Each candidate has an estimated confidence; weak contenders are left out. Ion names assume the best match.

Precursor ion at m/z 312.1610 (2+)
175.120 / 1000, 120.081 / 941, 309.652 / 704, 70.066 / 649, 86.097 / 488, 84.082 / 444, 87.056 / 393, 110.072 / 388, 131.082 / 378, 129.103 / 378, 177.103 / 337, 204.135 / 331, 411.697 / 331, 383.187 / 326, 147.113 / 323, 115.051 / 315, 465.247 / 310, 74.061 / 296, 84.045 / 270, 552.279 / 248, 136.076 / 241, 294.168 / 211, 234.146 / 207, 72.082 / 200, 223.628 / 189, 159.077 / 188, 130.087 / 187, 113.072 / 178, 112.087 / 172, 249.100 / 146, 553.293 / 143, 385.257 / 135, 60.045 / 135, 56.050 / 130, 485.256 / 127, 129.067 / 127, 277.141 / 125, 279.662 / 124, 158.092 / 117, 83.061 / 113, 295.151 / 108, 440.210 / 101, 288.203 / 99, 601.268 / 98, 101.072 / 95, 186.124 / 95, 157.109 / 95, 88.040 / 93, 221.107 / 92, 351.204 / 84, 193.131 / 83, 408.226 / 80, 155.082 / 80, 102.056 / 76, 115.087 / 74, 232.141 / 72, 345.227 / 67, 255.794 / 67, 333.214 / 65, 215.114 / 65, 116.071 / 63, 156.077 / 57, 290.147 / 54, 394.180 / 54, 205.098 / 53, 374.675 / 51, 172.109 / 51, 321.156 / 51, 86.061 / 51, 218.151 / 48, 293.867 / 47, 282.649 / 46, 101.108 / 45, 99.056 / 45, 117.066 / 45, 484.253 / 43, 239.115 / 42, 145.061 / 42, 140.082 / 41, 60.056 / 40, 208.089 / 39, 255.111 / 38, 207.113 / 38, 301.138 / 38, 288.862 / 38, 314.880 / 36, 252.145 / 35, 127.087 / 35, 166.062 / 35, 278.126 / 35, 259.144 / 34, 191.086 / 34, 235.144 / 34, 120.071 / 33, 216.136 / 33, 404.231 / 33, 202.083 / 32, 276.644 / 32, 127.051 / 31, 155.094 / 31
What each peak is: 147.113 = y1 +K, 204.135 = y2 +G, 351.204 = y3 +F, 408.226 = y4 +G, 465.247 = y5 +G, 552.279 = y6 +S, 276.644 = y6++, 159.077 = b2 +AS, 129.103 = y1-H2O, 130.087 = y1-NH3, 186.124 = y2-H2O, 255.111 = b4-H2O, 131.082 = a2, 202.083 = SGG internal, 60.045 = imm S, 84.082 = imm K-NH3, 101.108 = imm K, 120.081 = imm F
Sequence: ASGGFGK (prob. 99%)
Chemical formula: C27H42N8O9
Theoretical neutral mass: 622.3075 Da
Precursor mass error: -0.0 ppm
Intensity explained: 28%
Bond coverage: 6 of 6
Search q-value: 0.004
Species: Homo sapiens

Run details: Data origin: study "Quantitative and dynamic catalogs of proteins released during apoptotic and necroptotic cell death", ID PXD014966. The sample analysed here came from Homo sapiens. Conditions of this sample: time: 7 h; method: label-free. The protease here was trypsin. Ions fragmented via HCD.